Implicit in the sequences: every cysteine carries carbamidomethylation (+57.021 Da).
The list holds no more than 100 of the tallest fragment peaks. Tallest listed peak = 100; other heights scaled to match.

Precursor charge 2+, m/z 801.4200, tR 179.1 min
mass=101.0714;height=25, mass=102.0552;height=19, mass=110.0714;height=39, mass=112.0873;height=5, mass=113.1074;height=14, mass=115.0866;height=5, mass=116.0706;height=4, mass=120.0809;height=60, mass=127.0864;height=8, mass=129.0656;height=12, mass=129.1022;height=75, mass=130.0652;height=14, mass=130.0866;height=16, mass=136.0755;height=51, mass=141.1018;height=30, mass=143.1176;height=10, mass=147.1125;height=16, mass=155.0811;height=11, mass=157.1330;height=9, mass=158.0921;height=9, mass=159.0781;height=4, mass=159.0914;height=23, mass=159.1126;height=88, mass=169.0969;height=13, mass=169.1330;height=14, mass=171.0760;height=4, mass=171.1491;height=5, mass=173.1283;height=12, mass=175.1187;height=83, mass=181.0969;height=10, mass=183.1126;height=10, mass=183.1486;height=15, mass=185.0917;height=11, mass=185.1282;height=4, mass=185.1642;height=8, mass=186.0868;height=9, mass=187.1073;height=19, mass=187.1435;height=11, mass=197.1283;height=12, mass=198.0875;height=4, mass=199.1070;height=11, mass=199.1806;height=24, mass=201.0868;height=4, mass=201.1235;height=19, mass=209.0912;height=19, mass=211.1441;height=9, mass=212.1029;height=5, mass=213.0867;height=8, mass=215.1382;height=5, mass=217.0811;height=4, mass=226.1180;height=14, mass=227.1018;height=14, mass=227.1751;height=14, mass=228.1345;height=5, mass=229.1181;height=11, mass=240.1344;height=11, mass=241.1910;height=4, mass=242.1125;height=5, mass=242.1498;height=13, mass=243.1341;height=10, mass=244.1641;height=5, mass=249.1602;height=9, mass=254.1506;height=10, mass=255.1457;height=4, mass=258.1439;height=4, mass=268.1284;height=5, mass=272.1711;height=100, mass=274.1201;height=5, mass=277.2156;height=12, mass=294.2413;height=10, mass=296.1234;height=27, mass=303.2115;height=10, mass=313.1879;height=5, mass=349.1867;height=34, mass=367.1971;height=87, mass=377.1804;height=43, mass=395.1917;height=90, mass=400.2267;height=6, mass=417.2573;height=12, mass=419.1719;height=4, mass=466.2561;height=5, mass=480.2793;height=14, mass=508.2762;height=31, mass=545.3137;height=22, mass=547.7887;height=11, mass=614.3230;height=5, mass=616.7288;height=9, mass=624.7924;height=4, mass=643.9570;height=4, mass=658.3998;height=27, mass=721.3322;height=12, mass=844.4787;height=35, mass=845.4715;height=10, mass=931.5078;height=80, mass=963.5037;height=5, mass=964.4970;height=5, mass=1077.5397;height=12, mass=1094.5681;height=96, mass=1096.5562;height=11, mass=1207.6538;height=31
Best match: [-17.0265]-QPSVIYSWIQNKR (probable)
Mods: cyclisation to pyroglutamate on the N-terminus | Error: -6.7 ppm | Bond coverage: 11 of 12 | Source protein: Nucleoporin NDC1 (NDC1, Q9BTX1) | Position in protein: 514-526 | Protein's organism: Homo sapiens | Stretches of unproven order: Q1-P2
Peak assignments: 101.0714: imm Q; 112.0873: imm R-NH3; 136.0755: imm Y; 158.0921: y1-NH3; 159.0914: imm W; 175.1187: y1; 181.0969: a2; 209.0912: b2; 268.1284: a3; 296.1234: b3; 303.2115: y2; 367.1971: a4; 377.1804: b4-H2O; 395.1917: b4; 400.2267: y3-NH3; 417.2573: y3; 466.2561: y7++; 480.2793: a5; 508.2762: b5; 545.3137: y4; 547.7887: y8++; 658.3998: y5; 844.4787: y6; 931.5078: y7; 1077.5397: y8-NH3; 1094.5681: y8; 1207.6538: y9

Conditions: The sample under study is from Homo sapiens. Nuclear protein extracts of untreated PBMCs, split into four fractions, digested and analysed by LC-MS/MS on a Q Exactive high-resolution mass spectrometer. The sample: material: peripheral blood mononuclear cells; treatment: untreated control; extract: nuclear proteins; method: Q Exactive LC-MS/MS. Proteins were subjected to digestion with trypsin. Fragmentation by HCD.